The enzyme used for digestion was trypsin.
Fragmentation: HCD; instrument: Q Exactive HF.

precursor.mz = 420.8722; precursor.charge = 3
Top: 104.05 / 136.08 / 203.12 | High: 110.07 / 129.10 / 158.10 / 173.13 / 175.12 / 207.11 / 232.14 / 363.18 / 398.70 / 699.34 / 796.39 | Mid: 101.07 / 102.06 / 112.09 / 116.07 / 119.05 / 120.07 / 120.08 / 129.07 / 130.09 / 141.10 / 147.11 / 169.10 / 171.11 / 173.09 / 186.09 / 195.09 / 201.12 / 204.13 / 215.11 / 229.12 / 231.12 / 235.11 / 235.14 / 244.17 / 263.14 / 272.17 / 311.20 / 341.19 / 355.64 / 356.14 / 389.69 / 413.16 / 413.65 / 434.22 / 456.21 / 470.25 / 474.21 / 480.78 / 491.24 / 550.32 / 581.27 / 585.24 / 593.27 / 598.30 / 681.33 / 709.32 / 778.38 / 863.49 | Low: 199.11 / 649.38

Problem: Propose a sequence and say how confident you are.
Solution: MVYAPTQEHGK
Reliability: 99%
Competing matches: none close

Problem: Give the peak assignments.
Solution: 147.11 y1 +K | 204.13 y2 +G | 341.19 y3 +H | 598.30 y5 +QE | 699.34 y6 +T | 796.39 y7 +P | 398.70 y7++ | 434.22 y8++ +A | 231.12 b2 +MV | 129.10 y1-H2O | 130.09 y1-NH3 | 581.27 y5-NH3 | 681.33 y6-H2O | 778.38 y7-H2O | 389.69 y7-H2O++ | 203.12 a2 | 141.10 internal-AP-CO | 169.10 internal-AP | 171.11 internal-PT-CO | 195.09 internal-HG | 199.11 internal-PT | 207.11 internal-YA-CO | 235.11 internal-YA | 235.14 internal-VY-CO | 263.14 internal-VY | 456.21 internal-PTQE | 593.27 internal-PTQEH | 101.07 immonium Q | 102.06 immonium E | 104.05 immonium M | 110.07 immonium H | 136.08 immonium Y

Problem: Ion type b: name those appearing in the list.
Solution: b2.